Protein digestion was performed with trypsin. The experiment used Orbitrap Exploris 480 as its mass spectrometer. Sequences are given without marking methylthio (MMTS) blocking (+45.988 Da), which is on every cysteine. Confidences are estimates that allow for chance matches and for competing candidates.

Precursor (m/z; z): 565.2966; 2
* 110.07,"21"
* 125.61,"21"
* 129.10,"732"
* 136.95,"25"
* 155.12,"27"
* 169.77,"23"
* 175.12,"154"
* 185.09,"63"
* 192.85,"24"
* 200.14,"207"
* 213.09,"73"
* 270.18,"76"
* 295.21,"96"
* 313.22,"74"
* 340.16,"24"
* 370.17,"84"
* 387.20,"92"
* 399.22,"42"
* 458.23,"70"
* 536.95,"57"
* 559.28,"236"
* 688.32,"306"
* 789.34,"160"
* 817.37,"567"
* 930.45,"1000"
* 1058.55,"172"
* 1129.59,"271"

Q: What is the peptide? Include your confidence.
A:
* AKLEETAPDR: very high, 99%

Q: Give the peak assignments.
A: 175.12 [y_1] | 185.09 [int(PD-CO)] | 200.14 [b_2] | 213.09 [int(PD)] | 295.21 [b_3-H2O] | 313.22 [b_3] | 370.17 [y_3-NH3] | 387.20 [y_3] | 458.23 [y_4] | 559.28 [y_5] | 688.32 [y_6] | 817.37 [y_7] | 930.45 [y_8] | 1058.55 [y_9] | 1129.59 [precursor]